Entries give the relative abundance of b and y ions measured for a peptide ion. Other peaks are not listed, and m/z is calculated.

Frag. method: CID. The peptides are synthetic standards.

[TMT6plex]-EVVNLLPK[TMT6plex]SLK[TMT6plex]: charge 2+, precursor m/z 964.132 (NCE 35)
m/z = 1030.7025; h = 100; ann = y5+
m/z = 897.5607; h = 54; ann = b6+
m/z = 784.4766; h = 48; ann = b5+
m/z = 1143.7865; h = 25; ann = y6+
m/z = 671.3926; h = 23; ann = b4+
m/z = 785.0288; h = 17; ann = y10++
m/z = 1370.9136; h = 16; ann = y8+
m/z = 458.2812; h = 11; ann = b2+
m/z = 557.3496; h = 11; ann = b3+
m/z = 1469.9819; h = 10; ann = y9+
m/z = 359.2128; h = 9; ann = b1+
m/z = 515.8549; h = 8; ann = y5++
m/z = 1256.8706; h = 7; ann = y7+
m/z = 776.4974; h = 6; ann = b10++
m/z = 376.2757; h = 5; ann = y1+
m/z = 576.3918; h = 5; ann = y3+
m/z = 685.9604; h = 5; ann = y8++
m/z = 572.3969; h = 4; ann = y6++
m/z = 719.9553; h = 4; ann = b9++
m/z = 933.6497; h = 4; ann = y4+
m/z = 1569.0504; h = 4; ann = y10+
m/z = 489.3598; h = 3; ann = y2+
m/z = 676.4393; h = 3; ann = b8++
m/z = 735.4946; h = 3; ann = y9++
m/z = 1351.8713; h = 3; ann = b8+
m/z = 1551.9874; h = 3; ann = b10+
m/z = 628.9390; h = 2; ann = y7++
m/z = 1438.9033; h = 2; ann = b9+

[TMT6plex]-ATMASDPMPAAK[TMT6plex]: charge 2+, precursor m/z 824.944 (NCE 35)
m/z = 806.3915; h = 100; ann = b6+
m/z = 843.4960; h = 91; ann = y6+
m/z = 615.4027; h = 39; ann = y4+
m/z = 376.2757; h = 13; ann = y1+
m/z = 1034.4849; h = 12; ann = b8+
m/z = 604.3326; h = 10; ann = b4+
m/z = 746.4432; h = 8; ann = y5+
m/z = 1045.5549; h = 8; ann = y8+
m/z = 533.2955; h = 7; ann = b3+
m/z = 691.3646; h = 7; ann = b5+
m/z = 447.3128; h = 6; ann = y2+
m/z = 958.5229; h = 6; ann = y7+
m/z = 1116.5920; h = 6; ann = y9+
m/z = 402.2550; h = 5; ann = b2+
m/z = 1273.6118; h = 4; ann = b11+
m/z = 1348.6802; h = 4; ann = y11+
m/z = 301.2073; h = 3; ann = b1+
m/z = 1202.5747; h = 3; ann = b10+
m/z = 903.4443; h = 2; ann = b7+
m/z = 1247.6326; h = 2; ann = y10+
m/z = 674.8438; h = 1; ann = y11++

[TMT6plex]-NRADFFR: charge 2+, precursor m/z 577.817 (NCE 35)
m/z = 469.2558; h = 100; ann = y3+
m/z = 686.3783; h = 97; ann = b4+
m/z = 500.3142; h = 28; ann = b2+
m/z = 980.5151; h = 16; ann = b6+
m/z = 344.2131; h = 14; ann = b1+
m/z = 175.1190; h = 9; ann = y1+
m/z = 490.7612; h = 9; ann = b6++
m/z = 655.3198; h = 6; ann = y5+
m/z = 571.3514; h = 4; ann = b3+
m/z = 417.2270; h = 3; ann = b5++
m/z = 833.4467; h = 3; ann = b5+
m/z = 322.1874; h = 2; ann = y2+
m/z = 584.2827; h = 1; ann = y4+
m/z = 811.4210; h = 1; ann = y6+

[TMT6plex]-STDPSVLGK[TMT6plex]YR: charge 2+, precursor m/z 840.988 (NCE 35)
m/z = 1148.6989; h = 100; ann = y8+
m/z = 533.2769; h = 78; ann = b3+
m/z = 574.8531; h = 74; ann = y8++
m/z = 752.4617; h = 4; ann = y4+
m/z = 865.5457; h = 4; ann = y5+
m/z = 418.2499; h = 3; ann = b2+
m/z = 753.9321; h = 3; ann = b10++
m/z = 1506.8568; h = 3; ann = b10+
m/z = 317.2022; h = 2; ann = b1+
m/z = 717.3616; h = 2; ann = b5+
m/z = 816.4301; h = 2; ann = b6+
m/z = 929.5141; h = 2; ann = b7+
m/z = 1263.7258; h = 2; ann = y9+
m/z = 1364.7736; h = 2; ann = y10+
m/z = 672.4004; h = 1; ann = b9++
m/z = 964.6141; h = 1; ann = y6+
m/z = 1051.6461; h = 1; ann = y7+

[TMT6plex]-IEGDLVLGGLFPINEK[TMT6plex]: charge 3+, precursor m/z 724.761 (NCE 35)
m/z = 829.4981; h = 100; ann = y5+
m/z = 488.7869; h = 26; ann = y6++
m/z = 415.2527; h = 25; ann = y5++
m/z = 976.5665; h = 20; ann = y6+
m/z = 1083.6248; h = 16; ann = b9+
m/z = 619.3613; h = 14; ann = y3+
m/z = 1343.7772; h = 11; ann = b11+
m/z = 856.4977; h = 10; ann = b6+
m/z = 1196.7089; h = 10; ann = b10+
m/z = 658.8924; h = 7; ann = y10++
m/z = 376.2757; h = 6; ann = y1+
m/z = 505.3183; h = 6; ann = y2+
m/z = 969.5818; h = 6; ann = b7+
m/z = 602.3504; h = 5; ann = y9++
m/z = 732.4453; h = 3; ann = y4+
m/z = 573.8397; h = 2; ann = y8++
m/z = 757.4293; h = 2; ann = b5+
m/z = 1026.6033; h = 2; ann = b8+
m/z = 915.5142; h = 1; ann = y15++

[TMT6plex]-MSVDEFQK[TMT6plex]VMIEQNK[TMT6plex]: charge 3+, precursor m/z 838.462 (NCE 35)
m/z = 761.9207; h = 100; ann = b9++
m/z = 712.3864; h = 94; ann = b8++
m/z = 662.3381; h = 71; ann = b4+
m/z = 747.4199; h = 58; ann = y4+
m/z = 926.5238; h = 53; ann = y11++
m/z = 991.5444; h = 46; ann = y6+
m/z = 1077.0875; h = 44; ann = y14++
m/z = 883.9829; h = 35; ann = b11++
m/z = 862.0025; h = 34; ann = y10++
m/z = 618.3773; h = 31; ann = y3+
m/z = 860.5039; h = 31; ann = y5+
m/z = 1069.5549; h = 29; ann = b14++
m/z = 948.5042; h = 27; ann = b12++
m/z = 788.4683; h = 26; ann = y9++
m/z = 827.4409; h = 22; ann = b10++
m/z = 1012.5335; h = 22; ann = b13++
m/z = 1090.6128; h = 22; ann = y7+
m/z = 791.3807; h = 20; ann = b5+
m/z = 376.2757; h = 18; ann = y1+
m/z = 724.4390; h = 18; ann = y8++
m/z = 490.3187; h = 16; ann = y2+
m/z = 448.2427; h = 12; ann = b2+
m/z = 984.0372; h = 12; ann = y12++
m/z = 1033.5714; h = 11; ann = y13++
m/z = 1066.5077; h = 11; ann = b7+
m/z = 361.2107; h = 10; ann = b1+
m/z = 547.3112; h = 9; ann = b3+
m/z = 938.4491; h = 7; ann = b6+
m/z = 1522.8340; h = 5; ann = b9+
m/z = 430.7556; h = 4; ann = y5++
m/z = 1447.8707; h = 4; ann = y8+
m/z = 1423.7655; h = 2; ann = b8+
m/z = 1653.8745; h = 2; ann = b10+
m/z = 545.8101; h = 1; ann = y7++
m/z = 1766.9585; h = 1; ann = b11+

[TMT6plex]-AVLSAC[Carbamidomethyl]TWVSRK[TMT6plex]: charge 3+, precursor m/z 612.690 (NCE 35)
m/z = 768.4319; h = 100; ann = y11++
m/z = 718.8977; h = 88; ann = y10++
m/z = 831.4596; h = 49; ann = b6+
m/z = 376.2757; h = 44; ann = y1+
m/z = 662.3557; h = 44; ann = y9++
m/z = 301.2073; h = 29; ann = b1+
m/z = 400.2757; h = 24; ann = b2+
m/z = 600.3918; h = 24; ann = b4+
m/z = 513.3598; h = 22; ann = b3+
m/z = 932.5073; h = 22; ann = b7+
m/z = 583.3211; h = 20; ann = y7++
m/z = 671.4290; h = 20; ann = b5+
m/z = 730.8977; h = 12; ann = b11++
m/z = 452.7820; h = 10; ann = y5++
m/z = 503.3058; h = 10; ann = y6++
m/z = 619.4089; h = 10; ann = y3+
m/z = 188.6415; h = 5; ann = y1++
m/z = 618.8397; h = 5; ann = y8++
m/z = 904.5566; h = 5; ann = y5+
m/z = 1118.5865; h = 5; ann = b8+
m/z = 310.2081; h = 2; ann = y3++
m/z = 359.7423; h = 2; ann = y4++
m/z = 532.3768; h = 2; ann = y2+
m/z = 1005.6043; h = 2; ann = y6+
m/z = 1217.6550; h = 2; ann = b9+
m/z = 1323.7041; h = 2; ann = y9+

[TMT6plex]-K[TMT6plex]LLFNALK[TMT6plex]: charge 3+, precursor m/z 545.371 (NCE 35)
m/z = 480.8360; h = 100; ann = b4++
m/z = 407.3018; h = 90; ann = b3++
m/z = 674.4398; h = 70; ann = y4+
m/z = 573.3760; h = 66; ann = b6++
m/z = 489.3598; h = 61; ann = y2+
m/z = 537.8574; h = 61; ann = b5++
m/z = 376.2757; h = 55; ann = y1+
m/z = 350.7597; h = 53; ann = b2++
m/z = 560.3969; h = 45; ann = y3+
m/z = 821.5082; h = 37; ann = y5+
m/z = 524.3419; h = 28; ann = y7++
m/z = 934.5923; h = 27; ann = y6+
m/z = 629.9180; h = 23; ann = b7++
m/z = 294.2177; h = 22; ann = b1++
m/z = 280.7021; h = 17; ann = y3++
m/z = 587.4281; h = 12; ann = b1+
m/z = 813.5963; h = 9; ann = b3+
m/z = 337.7236; h = 8; ann = y4++
m/z = 700.5121; h = 6; ann = b2+
m/z = 1047.6764; h = 6; ann = y7+
m/z = 467.7998; h = 5; ann = y6++
m/z = 188.6415; h = 4; ann = y1++
m/z = 960.6647; h = 4; ann = b4+
m/z = 245.1835; h = 2; ann = y2++
m/z = 1074.7075; h = 2; ann = b5+
m/z = 1258.8287; h = 2; ann = b7+
m/z = 1145.7446; h = 1; ann = b6+

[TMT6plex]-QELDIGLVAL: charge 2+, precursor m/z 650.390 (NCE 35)
m/z = 585.3970; h = 100; ann = y6+
m/z = 600.3555; h = 13; ann = b3+
m/z = 998.5720; h = 9; ann = b7+
m/z = 828.4664; h = 3; ann = b5+
m/z = 302.2074; h = 2; ann = y3+
m/z = 472.3130; h = 2; ann = y5+
m/z = 885.4879; h = 2; ann = b6+
m/z = 1097.6404; h = 2; ann = b8+

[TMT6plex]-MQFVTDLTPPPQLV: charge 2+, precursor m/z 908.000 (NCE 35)
m/z = 650.3872; h = 100; ann = y6+
m/z = 1165.6124; h = 97; ann = b8+
m/z = 553.3344; h = 9; ann = y5+
m/z = 751.4349; h = 6; ann = y7+
m/z = 1064.5648; h = 5; ann = b7+
m/z = 456.2816; h = 2; ann = y4+
m/z = 836.4538; h = 2; ann = b5+
m/z = 735.4061; h = 1; ann = b4+
m/z = 864.5189; h = 1; ann = y8+
m/z = 951.4807; h = 1; ann = b6+

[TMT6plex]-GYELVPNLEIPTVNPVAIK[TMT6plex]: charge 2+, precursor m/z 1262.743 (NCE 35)
m/z = 1734.0363; h = 100; ann = y14+
m/z = 791.4501; h = 83; ann = b5+
m/z = 1167.7299; h = 59; ann = y9+
m/z = 692.3817; h = 49; ann = b4+
m/z = 1357.7565; h = 37; ann = b10+
m/z = 579.2976; h = 30; ann = b3+
m/z = 1244.6724; h = 21; ann = b9+
m/z = 756.5181; h = 14; ann = y5+
m/z = 870.5610; h = 14; ann = y6+
m/z = 1115.6299; h = 13; ann = b8+
m/z = 1280.8140; h = 12; ann = y10+
m/z = 1409.8566; h = 10; ann = y11+
m/z = 376.2757; h = 8; ann = y1+
m/z = 560.3969; h = 6; ann = y3+
m/z = 1002.5458; h = 6; ann = b7+
m/z = 1654.9253; h = 6; ann = b13+
m/z = 1768.9683; h = 6; ann = b14+
m/z = 1833.1047; h = 6; ann = y15+
m/z = 450.2550; h = 5; ann = b2+
m/z = 489.3598; h = 5; ann = y2+
m/z = 1522.9406; h = 5; ann = y12+
m/z = 1636.9835; h = 4; ann = y13+
m/z = 1070.6771; h = 3; ann = y8+
m/z = 659.4653; h = 2; ann = y4+
m/z = 867.5218; h = 2; ann = y14++
m/z = 888.5028; h = 2; ann = b6+
m/z = 969.6295; h = 2; ann = y7+
m/z = 973.5980; h = 2; ann = y16++
m/z = 1555.8569; h = 2; ann = b12+
m/z = 1965.0895; h = 2; ann = b16+
m/z = 1119.6510; h = 1; ann = y18++